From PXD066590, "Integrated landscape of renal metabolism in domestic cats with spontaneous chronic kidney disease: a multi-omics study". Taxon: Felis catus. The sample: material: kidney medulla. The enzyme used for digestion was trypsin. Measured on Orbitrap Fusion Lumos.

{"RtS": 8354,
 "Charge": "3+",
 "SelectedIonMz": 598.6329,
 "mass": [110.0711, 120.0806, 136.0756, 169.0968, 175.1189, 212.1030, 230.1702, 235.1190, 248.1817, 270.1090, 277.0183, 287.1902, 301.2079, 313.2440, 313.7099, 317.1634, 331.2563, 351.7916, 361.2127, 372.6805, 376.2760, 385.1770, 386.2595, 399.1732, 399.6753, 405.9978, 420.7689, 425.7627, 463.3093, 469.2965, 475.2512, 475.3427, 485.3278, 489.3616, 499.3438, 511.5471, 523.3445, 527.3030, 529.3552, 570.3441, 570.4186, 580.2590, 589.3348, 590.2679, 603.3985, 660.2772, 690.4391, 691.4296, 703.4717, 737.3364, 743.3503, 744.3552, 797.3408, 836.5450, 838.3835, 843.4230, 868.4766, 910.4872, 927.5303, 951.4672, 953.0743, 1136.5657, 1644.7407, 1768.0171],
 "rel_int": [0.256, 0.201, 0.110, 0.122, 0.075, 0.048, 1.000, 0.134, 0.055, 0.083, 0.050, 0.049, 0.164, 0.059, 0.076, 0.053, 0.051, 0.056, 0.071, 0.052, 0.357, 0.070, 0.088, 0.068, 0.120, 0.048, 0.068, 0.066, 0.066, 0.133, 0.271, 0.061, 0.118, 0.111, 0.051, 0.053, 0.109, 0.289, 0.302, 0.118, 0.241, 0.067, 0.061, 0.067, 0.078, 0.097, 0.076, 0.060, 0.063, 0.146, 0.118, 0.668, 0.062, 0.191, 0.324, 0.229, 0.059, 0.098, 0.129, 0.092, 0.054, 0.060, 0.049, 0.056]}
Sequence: [TMT6plex]-MNPGDVITFDNWR
Estimated confidence: firm, 99%
PTMs: a TMT 6/10/11-plex tag on the N-terminus; Chemical formula: C77[13C]4H121N20[15N]O23S; Calculated mass: 1792.8769 Da; Precursor error: -0.0 ppm; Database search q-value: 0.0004; From protein: gamma-butyrobetaine dioxygenase (BBOX1, A0ABI7XT10); Neutral mass: 1792.877 Da; Stretches of unproven order: P3-D5, D10-W12
Peaks accounted for: imm F 120.08; y1 175.12; tag ion 230.17; internal PGD 270.11; b1 361.21; b2 475.25; y4 590.27; y5 737.34; b5 744.36; y6 838.38; b6 843.42; y7 951.47